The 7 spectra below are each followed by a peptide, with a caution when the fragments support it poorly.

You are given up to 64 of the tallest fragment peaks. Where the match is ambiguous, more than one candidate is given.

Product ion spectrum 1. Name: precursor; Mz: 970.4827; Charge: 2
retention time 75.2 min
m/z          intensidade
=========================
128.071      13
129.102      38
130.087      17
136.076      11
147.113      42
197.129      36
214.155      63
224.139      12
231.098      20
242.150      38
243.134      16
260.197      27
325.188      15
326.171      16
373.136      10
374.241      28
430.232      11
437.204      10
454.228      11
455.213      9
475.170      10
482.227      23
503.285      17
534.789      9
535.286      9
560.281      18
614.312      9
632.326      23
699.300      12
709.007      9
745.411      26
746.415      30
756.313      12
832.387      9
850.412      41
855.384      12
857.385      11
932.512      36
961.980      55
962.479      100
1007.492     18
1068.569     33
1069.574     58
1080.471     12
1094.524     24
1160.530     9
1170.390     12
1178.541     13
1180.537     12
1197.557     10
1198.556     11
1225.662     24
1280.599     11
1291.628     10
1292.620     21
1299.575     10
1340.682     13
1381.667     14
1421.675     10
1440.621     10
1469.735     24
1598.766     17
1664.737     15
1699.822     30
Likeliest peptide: QLTEEDGVHSVIEENIK (prob. 99%)
Fragment assignments: 129.10 = y_1-H2O | 130.09 = y_1-NH3 | 147.11 = y_1 | 214.16 = a_2 | 224.14 = b_2-H2O | 242.15 = b_2 | 260.20 = y_2 | 325.19 = b_3-H2O | 326.17 = b_3-NH3 | 373.14 = internal EEN | 374.24 = y_3 | 454.23 = b_4-H2O | 455.21 = b_4-NH3 | 475.17 = internal TEED | 503.29 = y_4 | 534.79 = y_9++ | 535.29 = y_9++ isotope | 614.31 = y_5-H2O | 632.33 = y_5 | 745.41 = y_6 | 756.31 = b_7-NH3 | 961.98 = precursor-NH3++ | 962.48 = precursor-NH3++ isotope | 1068.57 = y_9 | 1178.54 = b_11-NH3 | 1291.63 = b_12-NH3

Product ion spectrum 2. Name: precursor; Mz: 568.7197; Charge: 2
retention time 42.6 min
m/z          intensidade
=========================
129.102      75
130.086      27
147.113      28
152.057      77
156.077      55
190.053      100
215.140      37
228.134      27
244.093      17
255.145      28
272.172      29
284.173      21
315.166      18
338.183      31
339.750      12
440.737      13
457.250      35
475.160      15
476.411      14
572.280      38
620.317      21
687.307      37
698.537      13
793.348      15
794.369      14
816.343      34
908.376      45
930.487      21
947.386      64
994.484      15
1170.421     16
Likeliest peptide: [Acetyl]-M[Oxidation]MEDDGQPR (prob. 99%)
Fragment assignments: 190.05 = b_1 | 255.15 = y_2-NH3 | 272.17 = y_2 | 457.25 = y_4 | 572.28 = y_5 | 687.31 = y_6 | 816.34 = y_7 | 947.39 = y_8

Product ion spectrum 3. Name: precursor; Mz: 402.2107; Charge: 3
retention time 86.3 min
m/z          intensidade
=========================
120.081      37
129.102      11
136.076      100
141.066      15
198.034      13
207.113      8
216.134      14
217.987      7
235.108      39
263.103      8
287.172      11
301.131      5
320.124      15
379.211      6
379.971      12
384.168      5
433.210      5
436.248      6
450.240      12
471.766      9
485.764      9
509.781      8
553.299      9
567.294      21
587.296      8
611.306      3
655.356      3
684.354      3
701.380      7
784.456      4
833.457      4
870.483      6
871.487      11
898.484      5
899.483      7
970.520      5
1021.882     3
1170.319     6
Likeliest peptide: FSYFALIGMR (prob. 30%)
Fragment assignments: 120.08 = imm(F) | 136.08 = imm(Y) | 207.11 = a_2 | 235.11 = b_2 | 485.76 = y_8++ | 899.48 = b_8 | 970.52 = y_8

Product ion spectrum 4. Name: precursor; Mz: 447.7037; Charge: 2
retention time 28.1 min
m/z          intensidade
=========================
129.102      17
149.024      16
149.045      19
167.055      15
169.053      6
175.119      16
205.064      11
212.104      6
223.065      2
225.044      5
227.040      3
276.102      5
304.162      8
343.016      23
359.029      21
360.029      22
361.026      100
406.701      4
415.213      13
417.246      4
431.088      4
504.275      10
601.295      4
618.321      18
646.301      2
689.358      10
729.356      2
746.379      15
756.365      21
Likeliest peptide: GM[Oxidation]EGSLER (prob. 90%)
Fragment assignments: 175.12 = y_1 | 205.06 = b_2 | 304.16 = y_2 | 417.25 = y_3 | 504.28 = y_4

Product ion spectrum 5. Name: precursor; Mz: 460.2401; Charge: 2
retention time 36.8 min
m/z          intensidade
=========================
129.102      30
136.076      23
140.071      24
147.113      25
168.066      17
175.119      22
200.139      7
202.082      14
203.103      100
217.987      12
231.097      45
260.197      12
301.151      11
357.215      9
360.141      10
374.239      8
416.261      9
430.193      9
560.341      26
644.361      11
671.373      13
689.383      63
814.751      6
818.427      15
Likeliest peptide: TEEVSNLK (prob. 99%)
Fragment assignments: 129.10 = y_1-H2O | 147.11 = y_1 | 202.08 = internal SN | 203.10 = a_2 | 231.10 = b_2 | 260.20 = y_2 | 301.15 = internal VSN | 357.22 = y_3-NH3 | 360.14 = b_3 | 374.24 = y_3 | 430.19 = internal EVSN | 560.34 = y_5 | 671.37 = y_6-H2O | 689.38 = y_6 | 818.43 = y_7

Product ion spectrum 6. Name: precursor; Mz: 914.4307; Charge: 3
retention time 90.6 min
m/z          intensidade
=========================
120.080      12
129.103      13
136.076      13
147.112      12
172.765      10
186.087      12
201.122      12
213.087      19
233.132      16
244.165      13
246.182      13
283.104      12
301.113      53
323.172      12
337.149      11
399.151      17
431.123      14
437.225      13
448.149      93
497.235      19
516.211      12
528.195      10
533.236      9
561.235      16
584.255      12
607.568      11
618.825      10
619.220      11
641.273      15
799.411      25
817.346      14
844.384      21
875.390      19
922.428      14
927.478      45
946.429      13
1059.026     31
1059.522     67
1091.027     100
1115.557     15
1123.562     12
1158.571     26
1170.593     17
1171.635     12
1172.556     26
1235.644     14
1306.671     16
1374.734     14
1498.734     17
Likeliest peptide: DGQM[Oxidation]LPGEDEPLHALVTANTM[Oxidation]ENVK (prob. 90%)
Fragment assignments: 129.10 = y_1-H2O | 147.11 = y_1 | 246.18 = y_2 | 283.10 = b_3-H2O | 301.11 = b_3 | 399.15 = internal PGED | 431.12 = b_4-NH3 | 448.15 = b_4 | 497.24 = b_5-CH4SO | 528.20 = internal PGEDE | 533.24 = a_5 | 561.24 = b_5 | 922.43 = y_8 | 1059.03 = y_20-CH4SO++ | 1059.52 = y_20-CH4SO++ isotope | 1091.03 = y_20++ | 1171.64 = y_11-CH4SO | 1235.64 = y_11 | 1306.67 = y_12

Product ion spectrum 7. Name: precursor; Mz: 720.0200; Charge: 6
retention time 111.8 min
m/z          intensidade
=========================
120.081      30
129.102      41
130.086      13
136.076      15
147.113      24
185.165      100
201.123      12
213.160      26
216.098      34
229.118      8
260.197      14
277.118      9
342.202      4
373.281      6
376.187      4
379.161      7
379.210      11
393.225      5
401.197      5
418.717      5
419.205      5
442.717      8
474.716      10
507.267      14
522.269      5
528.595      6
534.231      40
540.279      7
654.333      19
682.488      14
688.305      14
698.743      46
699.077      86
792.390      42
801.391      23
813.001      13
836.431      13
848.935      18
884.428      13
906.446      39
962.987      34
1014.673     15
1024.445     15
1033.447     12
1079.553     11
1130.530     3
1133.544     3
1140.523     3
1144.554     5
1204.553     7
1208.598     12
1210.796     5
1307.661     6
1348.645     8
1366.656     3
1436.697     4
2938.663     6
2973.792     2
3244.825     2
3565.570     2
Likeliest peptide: VISQYLQSTHAPTHSDYTM[Oxidation]TLLDLFEVEKDGEKEAFR (prob. 90%)
Fragment assignments: 120.08 = imm(F) | 136.08 = imm(Y) | 185.17 = a_2 | 201.12 = internal IS | 213.16 = b_2 | 216.10 = internal SQ | 229.12 = internal LD | 277.12 = internal FE | 342.20 = internal LLD | 376.19 = internal DLF | 379.16 = internal SQY | 393.23 = y_3 | 418.72 = y_7++ | 522.27 = y_4 | 528.60 = y_13+++ | 540.28 = y_9++ | 654.33 = y_11++ | 792.39 = y_13++ | 836.43 = y_7 | 848.94 = y_14++ | 906.45 = y_15++ | 962.99 = y_16++ | 1079.55 = y_9 | 1130.53 = b_20-H2O++ | 1208.60 = y_10 | 1307.66 = y_11 | 1366.66 = b_24++ | 1436.70 = y_12

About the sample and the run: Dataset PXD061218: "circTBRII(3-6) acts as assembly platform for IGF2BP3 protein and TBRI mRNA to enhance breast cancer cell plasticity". Species: Homo sapiens. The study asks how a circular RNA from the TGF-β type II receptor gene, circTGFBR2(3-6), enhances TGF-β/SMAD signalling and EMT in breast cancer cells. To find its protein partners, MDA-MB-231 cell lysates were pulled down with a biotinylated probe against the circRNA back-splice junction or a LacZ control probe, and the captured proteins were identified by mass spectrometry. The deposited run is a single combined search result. enzyme=trypsin. Mass spectrometer: Orbitrap Exploris 480. Fragmentation method: HCD.